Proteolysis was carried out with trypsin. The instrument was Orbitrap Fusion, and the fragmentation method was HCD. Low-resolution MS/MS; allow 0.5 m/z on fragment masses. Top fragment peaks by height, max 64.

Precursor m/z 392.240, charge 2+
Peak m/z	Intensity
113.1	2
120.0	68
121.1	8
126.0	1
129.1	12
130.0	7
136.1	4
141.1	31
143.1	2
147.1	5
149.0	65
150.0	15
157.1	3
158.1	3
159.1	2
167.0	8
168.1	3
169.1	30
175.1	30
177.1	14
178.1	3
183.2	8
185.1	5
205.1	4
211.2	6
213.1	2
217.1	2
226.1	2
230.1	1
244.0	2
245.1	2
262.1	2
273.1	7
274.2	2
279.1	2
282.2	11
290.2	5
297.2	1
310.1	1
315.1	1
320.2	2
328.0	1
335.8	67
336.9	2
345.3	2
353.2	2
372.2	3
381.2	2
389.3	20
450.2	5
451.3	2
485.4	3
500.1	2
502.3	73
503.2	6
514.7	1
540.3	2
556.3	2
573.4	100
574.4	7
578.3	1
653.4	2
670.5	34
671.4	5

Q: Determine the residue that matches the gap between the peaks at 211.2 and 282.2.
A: Difference 71.0, in line with alanine (A) (residue mass 71.0).

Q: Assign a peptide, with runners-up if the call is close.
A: IPALVDR 0.99

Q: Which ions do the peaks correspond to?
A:
157.1,y1-H2O
158.1,y1-NH3
175.1,y1
183.2,a2
211.2,b2
273.1,y2-NH3
282.2,b3
290.2,y2
335.8,y6^2
372.2,y3-NH3
389.3,y3
502.3,y4
503.2,y4 iso1
556.3,y5-NH3
573.4,y5
574.4,y5 iso1
653.4,y6-NH3
670.5,y6
671.4,y6 iso1